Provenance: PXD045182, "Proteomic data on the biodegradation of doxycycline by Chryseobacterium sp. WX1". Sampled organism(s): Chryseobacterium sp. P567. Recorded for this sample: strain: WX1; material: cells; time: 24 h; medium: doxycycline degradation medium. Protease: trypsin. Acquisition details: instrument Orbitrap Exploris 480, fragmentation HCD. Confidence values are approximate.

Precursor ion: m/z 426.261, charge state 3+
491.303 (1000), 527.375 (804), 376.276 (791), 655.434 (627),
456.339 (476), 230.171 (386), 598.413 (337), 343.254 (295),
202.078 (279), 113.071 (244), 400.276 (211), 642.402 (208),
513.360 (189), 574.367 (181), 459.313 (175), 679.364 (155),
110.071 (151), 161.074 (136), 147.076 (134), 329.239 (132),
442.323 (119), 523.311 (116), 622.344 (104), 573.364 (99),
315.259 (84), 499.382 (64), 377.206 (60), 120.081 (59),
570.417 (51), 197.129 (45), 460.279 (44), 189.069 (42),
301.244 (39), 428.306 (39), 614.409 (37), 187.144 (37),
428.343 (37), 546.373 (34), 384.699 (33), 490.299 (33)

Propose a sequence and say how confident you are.
1) (tmt)-LLAAGMDK(tmt) | 0.99

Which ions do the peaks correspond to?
[(161.074, "internal GM-CO"), (189.069, "internal GM"), (230.171, "intact tag"), (315.259, "a1"), (343.254, "b1"), (376.276, "y1"), (428.343, "a2"), (456.339, "b2"), (491.303, "y2"), (499.382, "a3"), (527.375, "b3"), (570.417, "a4"), (598.413, "b4"), (622.344, "y3"), (655.434, "b5"), (679.364, "y4")]